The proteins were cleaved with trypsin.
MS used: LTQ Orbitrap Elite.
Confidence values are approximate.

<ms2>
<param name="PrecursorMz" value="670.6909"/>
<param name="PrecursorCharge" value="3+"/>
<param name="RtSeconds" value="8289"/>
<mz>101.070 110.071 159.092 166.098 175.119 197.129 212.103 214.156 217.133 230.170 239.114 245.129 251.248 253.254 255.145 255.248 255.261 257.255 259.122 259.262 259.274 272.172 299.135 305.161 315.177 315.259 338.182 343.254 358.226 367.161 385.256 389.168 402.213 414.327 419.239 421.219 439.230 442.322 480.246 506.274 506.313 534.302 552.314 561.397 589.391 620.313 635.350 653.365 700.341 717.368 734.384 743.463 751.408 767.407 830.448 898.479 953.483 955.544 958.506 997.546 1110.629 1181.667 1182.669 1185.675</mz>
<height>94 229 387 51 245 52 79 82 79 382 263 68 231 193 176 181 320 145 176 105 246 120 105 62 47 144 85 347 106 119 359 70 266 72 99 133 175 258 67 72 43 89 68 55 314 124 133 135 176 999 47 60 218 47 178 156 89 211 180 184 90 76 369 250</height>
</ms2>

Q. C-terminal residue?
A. R (arginine).

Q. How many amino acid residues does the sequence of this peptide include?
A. 18 amino acid residues.

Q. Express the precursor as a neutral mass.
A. First m/z − 1.00728, then × 3: 2009.051 Da.

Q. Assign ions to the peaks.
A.
175.119,y1
419.239,y3
506.274,y4
620.313,y5
717.368,y6
830.448,y7
958.506,y8
239.114,b2
338.182,b3
439.230,b4
552.314,b5
653.365,b6
953.483,b9
305.161,y2-NH3
402.213,y3-NH3
245.129,y4-NH3^2+
700.341,y6-NH3
421.219,b4-H2O
534.302,b5-H2O
635.350,b6-H2O
299.135,int. PNS
101.070,imm Q
110.071,imm H
159.092,imm W

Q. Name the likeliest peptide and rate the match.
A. {"HTVTITWGGVQIPNSPFR": "near certain"}

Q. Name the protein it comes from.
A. Calponin-homology (CH) domain-containing protein (MGAL_10B092334B, A0A8B6CEG0), residues 598 to 615.

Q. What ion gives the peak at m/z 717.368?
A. m/z 717.368 is y6: the last 6 residues (PNSPFR), charge 1+.

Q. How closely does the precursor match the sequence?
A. The calculated m/z is 670.6900, so the error is +1.3 ppm.

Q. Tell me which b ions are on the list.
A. b2, b3, b4, b5, b6 and b9.